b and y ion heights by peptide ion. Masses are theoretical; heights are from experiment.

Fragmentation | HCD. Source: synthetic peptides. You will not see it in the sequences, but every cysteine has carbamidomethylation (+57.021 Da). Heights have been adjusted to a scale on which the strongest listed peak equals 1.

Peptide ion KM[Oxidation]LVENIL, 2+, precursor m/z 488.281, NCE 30
132.102|0.47 <y1>
245.186|0.07 <y2>
276.138|0.04 <b2>
309.170|0.05 <b5++>
359.229|0.02 <y3>
366.191|0.06 <b6++>
389.222|0.04 <b3>
422.733|0.03 <b7++>
488.290|0.27 <b4>
617.333|0.20 <b5>
731.376|1.00 <b6>
844.460|0.31 <b7>

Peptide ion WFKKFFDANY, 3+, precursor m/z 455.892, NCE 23
182.081|0.74 <y1>
334.155|0.10 <b2>
442.745|0.03 <b6++>
500.258|0.19 <b7++>
535.777|0.33 <b8++>
592.798|1.00 <b9++>
884.482|0.04 <b6>
999.509|0.10 <b7>

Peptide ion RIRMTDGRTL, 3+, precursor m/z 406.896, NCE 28
132.102|0.80 <y1>
213.650|0.17 <b3++>
233.150|0.11 <y2>
270.192|0.06 <b2>
387.208|1.00 <b6++>
415.719|0.09 <b7++>
446.272|0.66 <y4>
475.248|0.13 <y8++>
531.790|0.28 <y9++>
544.293|0.37 <b9++>
561.299|0.49 <y5>
662.347|0.30 <y6>
793.387|0.13 <y7>

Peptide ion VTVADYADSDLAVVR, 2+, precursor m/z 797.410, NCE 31
175.119|0.20 <y1>
201.123|0.57 <b2>
274.187|0.15 <y2>
300.192|0.12 <b3>
371.229|0.10 <b4>
373.256|0.12 <y3>
444.293|0.13 <y4>
486.256|0.11 <b5>
554.785|0.02 <y10++>
557.377|0.40 <y5>
649.319|0.03 <b6>
672.404|0.11 <y6>
759.436|0.51 <y7>
874.463|0.72 <y8>
945.500|1.00 <y9>
1108.563|0.62 <y10>
1150.526|0.05 <b11>
1223.590|0.67 <y11>
1294.627|0.67 <y12>
1393.696|0.16 <y13>
1494.743|0.02 <y14>

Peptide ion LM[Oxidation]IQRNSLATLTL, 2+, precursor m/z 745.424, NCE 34
132.102|0.19 <y1>
233.150|1.00 <y2>
261.127|0.58 <b2>
346.234|0.04 <y3>
374.211|0.10 <b3>
386.710|0.08 <b6++>
430.226|0.40 <b7++>
486.768|0.28 <b8++>
522.287|0.25 <b9++>
572.811|0.19 <b10++>
658.370|0.16 <b5>
679.877|0.07 <b12++>
772.413|0.12 <b6>
859.445|0.35 <b7>
972.530|0.35 <b8>
988.579|0.09 <y9>
1043.567|0.53 <b9>
1116.637|0.27 <y10>
1144.614|0.39 <b10>
1229.721|0.51 <y11>
1257.698|0.22 <b11>

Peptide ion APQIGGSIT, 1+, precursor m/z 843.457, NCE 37
120.066|0.01 <y1>
169.097|0.27 <b2>
233.150|0.04 <y2>
297.156|1.00 <b3>
410.240|0.29 <b4>
434.225|0.01 <y5>
467.261|0.08 <b5>
524.283|0.05 <b6>
547.309|0.03 <y6>
611.315|0.05 <b7>
675.367|0.01 <y7>
724.399|0.01 <b8>
772.420|0.04 <y8>

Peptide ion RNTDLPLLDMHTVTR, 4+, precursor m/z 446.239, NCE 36
175.119|0.19 <y1>
271.151|0.02 <b2>
276.167|0.04 <y2>
307.174|0.07 <y5++>
372.199|0.06 <b3>
372.695|0.05 <y6++>
375.235|0.07 <y3>
430.208|0.06 <y7++>
476.283|0.22 <y4>
486.750|0.09 <y8++>
487.226|1.00 <b4>
543.292|0.04 <y9++>
600.310|0.17 <b5>
613.342|0.15 <y5>
744.382|0.14 <y6>
859.409|0.17 <y7>
972.493|0.13 <y8>
1085.577|0.04 <y9>